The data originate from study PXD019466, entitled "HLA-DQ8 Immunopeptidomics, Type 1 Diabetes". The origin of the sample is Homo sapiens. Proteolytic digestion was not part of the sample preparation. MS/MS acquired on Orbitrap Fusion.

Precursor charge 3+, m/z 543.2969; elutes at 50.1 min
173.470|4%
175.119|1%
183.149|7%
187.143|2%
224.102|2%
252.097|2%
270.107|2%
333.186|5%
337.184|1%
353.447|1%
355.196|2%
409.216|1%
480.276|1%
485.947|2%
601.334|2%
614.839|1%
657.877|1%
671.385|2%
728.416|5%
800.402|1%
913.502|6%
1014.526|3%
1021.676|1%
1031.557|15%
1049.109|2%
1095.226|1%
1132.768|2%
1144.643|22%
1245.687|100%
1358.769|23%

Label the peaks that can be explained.
mz,ion
175.12,y1
333.19,y3
409.22,y7++
1031.56,y9
1144.64,y10
1245.69,y11
1358.77,y12
728.42,y13++
485.95,y13+++
270.11,b3
800.40,y7-NH3
1014.53,y9-NH3
614.84,y11-NH3++
252.10,b3-H2O

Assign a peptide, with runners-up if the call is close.
1. DGPITITIVNRDGTR, 0.99